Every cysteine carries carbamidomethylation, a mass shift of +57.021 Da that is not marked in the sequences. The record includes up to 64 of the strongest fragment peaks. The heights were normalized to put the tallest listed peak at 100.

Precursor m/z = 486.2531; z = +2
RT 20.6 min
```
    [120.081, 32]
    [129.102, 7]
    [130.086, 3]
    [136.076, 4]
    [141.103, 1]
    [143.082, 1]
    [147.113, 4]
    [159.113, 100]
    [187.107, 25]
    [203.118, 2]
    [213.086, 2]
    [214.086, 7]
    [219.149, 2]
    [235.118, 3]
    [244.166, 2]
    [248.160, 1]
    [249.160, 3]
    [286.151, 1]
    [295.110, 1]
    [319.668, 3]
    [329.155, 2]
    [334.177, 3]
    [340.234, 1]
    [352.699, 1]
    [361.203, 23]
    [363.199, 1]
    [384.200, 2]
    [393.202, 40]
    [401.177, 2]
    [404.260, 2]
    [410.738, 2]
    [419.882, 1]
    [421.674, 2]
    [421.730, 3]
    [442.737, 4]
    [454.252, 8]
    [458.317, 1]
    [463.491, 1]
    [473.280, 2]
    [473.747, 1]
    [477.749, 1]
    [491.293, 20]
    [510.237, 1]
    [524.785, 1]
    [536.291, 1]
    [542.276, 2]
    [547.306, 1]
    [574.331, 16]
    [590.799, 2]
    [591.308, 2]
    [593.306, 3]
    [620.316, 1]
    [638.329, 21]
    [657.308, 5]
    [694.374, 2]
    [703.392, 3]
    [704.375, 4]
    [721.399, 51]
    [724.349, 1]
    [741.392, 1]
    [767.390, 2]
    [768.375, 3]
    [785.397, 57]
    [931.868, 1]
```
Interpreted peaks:
147.113,y1
248.160,y2
404.260,y3
491.293,y4
638.329,y5
319.668,y5(2+)
785.397,y6
393.202,y6(2+)
442.737,y7(2+)
187.107,b2
334.177,b3
724.349,b6
129.102,y1-H2O
130.086,y1-NH3
473.280,y4-H2O
574.331,y5-CH4SO
620.316,y5-H2O
721.399,y6-CH4SO
767.390,y6-H2O
768.375,y6-NH3
361.203,y6-CH4SO(2+)
384.200,y6-H2O(2+)
410.738,y7-CH4SO(2+)
159.113,a2
454.252,precursor-CH4SO(2+)
295.110,int. FM[Oxidation]
120.081,immonium F
Plausible peptides:
#1 SVFM[Oxidation]SRTK [0.99]
Mods: oxidation on M4 | Calculated mass: 970.4906 Da | Precursor mass error: +1.1 ppm | Intensity explained: 85% | Bond coverage: 7 of 7 | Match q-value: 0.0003 | Measured neutral mass: 970.492 Da | Cleavage: one end was not made by the enzyme

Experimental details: The digestion used trypsin. The spectra come from Orbitrap Exploris 480, and fragmentation was by HCD.